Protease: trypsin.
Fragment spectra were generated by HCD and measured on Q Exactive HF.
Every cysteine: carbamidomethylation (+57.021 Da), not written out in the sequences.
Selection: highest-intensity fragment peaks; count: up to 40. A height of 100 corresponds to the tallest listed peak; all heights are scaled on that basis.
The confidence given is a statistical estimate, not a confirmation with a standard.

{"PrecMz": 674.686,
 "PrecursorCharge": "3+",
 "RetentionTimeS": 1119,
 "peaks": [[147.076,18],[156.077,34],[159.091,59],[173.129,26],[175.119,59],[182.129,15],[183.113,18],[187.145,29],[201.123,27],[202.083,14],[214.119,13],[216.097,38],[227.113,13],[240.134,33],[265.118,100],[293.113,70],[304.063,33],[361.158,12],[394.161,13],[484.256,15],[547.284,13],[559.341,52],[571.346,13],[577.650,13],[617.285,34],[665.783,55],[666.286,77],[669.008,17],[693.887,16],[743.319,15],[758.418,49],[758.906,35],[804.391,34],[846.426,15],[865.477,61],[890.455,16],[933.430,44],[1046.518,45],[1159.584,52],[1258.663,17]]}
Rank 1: YETIEKVLLEEQEKDR, secure
Modifications: none | Molecular formula: C88H144N22O32 | Calculated mass: 2021.0317 Da | Bonds covered: 11 of 15 | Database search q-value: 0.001 | Neutral mass: 2021.036 Da | Order not fixed by the main ion series: Y1-E2, E11-Q12, E13-D15
Ions assigned: y1 = 175.119; a2 = 265.118; b2 = 293.113; b3 = 394.161; y4 = 547.284; p-NH3^3 = 669.008; y11^2 = 693.887; y12^2 = 758.418; y6 = 804.391; b7-NH3 = 846.426; y14^2 = 865.477; y7 = 933.430; y8 = 1046.518; y9 = 1159.584; y10 = 1258.663